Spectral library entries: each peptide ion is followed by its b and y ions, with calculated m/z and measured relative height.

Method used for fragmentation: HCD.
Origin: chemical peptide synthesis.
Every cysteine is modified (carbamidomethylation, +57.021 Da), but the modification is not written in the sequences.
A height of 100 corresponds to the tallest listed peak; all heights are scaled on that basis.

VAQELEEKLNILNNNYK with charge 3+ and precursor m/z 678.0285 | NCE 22
<peaks>
147.113[5] (y1)
171.113[34] (b2)
299.171[29] (b3)
310.176[2] (y2)
383.198[11] (y6²⁺)
424.219[2] (y3)
428.214[23] (b4)
439.740[5] (y7²⁺)
464.243[5] (b8²⁺)
496.762[4] (y8²⁺)
520.785[6] (b9²⁺)
538.262[7] (y4)
541.298[17] (b5)
553.304[1] (y9²⁺)
577.806[36] (b10²⁺)
617.351[8] (y10²⁺)
634.348[29] (b11²⁺)
652.305[54] (y5)
670.341[9] (b6)
681.872[27] (y11²⁺)
690.890[7] (b12²⁺)
746.394[70] (y12²⁺)
747.912[5] (b13²⁺)
765.389[67] (y6)
799.383[6] (b7)
802.936[71] (y13²⁺)
867.457[100] (y14²⁺)
878.473[18] (y7)
927.478[7] (b8)
931.486[62] (y15²⁺)
943.486[2] (b16²⁺)
967.005[37] (y16²⁺)
992.516[14] (y8)
1040.562[5] (b9)
1105.600[3] (y9)
1154.605[14] (b10)
1267.689[5] (b11)
</peaks>

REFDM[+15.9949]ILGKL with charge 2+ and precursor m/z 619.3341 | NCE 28
<peaks>
132.102[3] (y1)
260.197[25] (y2)
286.151[2] (b2)
317.218[36] (y3)
348.145[14] (b5²⁺)
404.687[4] (b6²⁺)
430.302[13] (y4)
433.219[2] (b3)
461.229[2] (b7²⁺)
543.386[2] (y5)
548.246[32] (b4)
553.787[5] (b9²⁺)
690.422[7] (y6)
695.282[31] (b5)
808.366[59] (b6)
921.450[100] (b7)
978.471[69] (b8)
1081.560[1] (y9)
1106.566[4] (b9)
</peaks>

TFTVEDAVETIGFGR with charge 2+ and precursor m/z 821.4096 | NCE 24
<peaks>
175.119[4] (y1)
232.140[26] (y2)
249.123[52] (b2)
350.171[38] (b3)
379.209[18] (y3)
436.230[73] (y4)
449.239[10] (b4)
549.314[20] (y5)
578.282[10] (b5)
597.293[4] (y11²⁺)
650.362[39] (y6)
693.309[10] (b6)
697.352[8] (y13²⁺)
764.346[13] (b7)
779.405[82] (y7)
863.415[10] (b8)
878.473[55] (y8)
949.510[41] (y9)
992.457[5] (b9)
1064.537[63] (y10)
1093.505[3] (b10)
1193.580[100] (y11)
1292.648[34] (y12)
1393.696[43] (y13)
</peaks>

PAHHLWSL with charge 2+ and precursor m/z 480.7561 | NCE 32
<peaks>
110.071[30] (immonium H)
132.102[100] (y1)
169.097[22] (b2)
219.134[60] (y2)
278.653[10] (b5²⁺)
306.156[17] (b3)
371.693[43] (b6²⁺)
405.213[10] (y3)
415.209[60] (b7²⁺)
556.299[85] (b5)
655.356[11] (y5)
742.378[27] (b6)
792.415[15] (y6)
829.410[26] (b7)
863.452[18] (y7)
</peaks>

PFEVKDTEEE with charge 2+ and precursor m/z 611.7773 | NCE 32
<peaks>
148.060[63] (y1)
245.128[100] (b2)
374.171[76] (b3)
473.239[42] (b4)
473.729[11] (b8²⁺)
538.251[27] (b9²⁺)
716.361[12] (b6)
750.315[44] (y6)
849.384[59] (y7)
946.452[31] (b8)
978.426[99] (y8)
1075.494[18] (b9)
1125.495[71] (y9)
</peaks>

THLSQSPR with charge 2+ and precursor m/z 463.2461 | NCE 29
<peaks>
175.119[2] (y1)
239.114[70] (b2)
272.172[2] (y2)
352.198[18] (b3)
359.204[2] (y3)
412.722[38] (y7²⁺)
439.230[2] (b4)
487.262[6] (y4)
574.294[57] (y5)
687.378[100] (y6)
</peaks>

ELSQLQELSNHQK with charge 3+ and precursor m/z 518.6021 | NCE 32
<peaks>
147.113[13] (y1)
243.134[20] (b2)
263.640[1] (y4²⁺)
275.171[22] (y2)
307.156[13] (y5²⁺)
363.698[16] (y6²⁺)
412.230[23] (y3)
428.220[10] (y7²⁺)
458.225[7] (b4)
492.249[29] (y8²⁺)
526.273[21] (y4)
548.791[100] (y9²⁺)
571.309[3] (b5)
612.820[13] (y10²⁺)
613.305[100] (y5)
656.336[79] (y11²⁺)
699.367[2] (b6)
704.347[2] (b12²⁺)
712.878[4] (y12²⁺)
726.389[60] (y6)
828.410[1] (b7)
855.432[83] (y7)
983.490[34] (y8)
1096.575[29] (y9)
</peaks>

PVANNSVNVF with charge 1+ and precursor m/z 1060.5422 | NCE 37
<peaks>
166.086[2] (y1)
197.128[100] (b2)
265.155[3] (y2)
268.166[82] (b3)
382.208[67] (b4)
496.251[24] (b5)
583.283[21] (b6)
682.352[4] (b7)
796.395[4] (b8)
</peaks>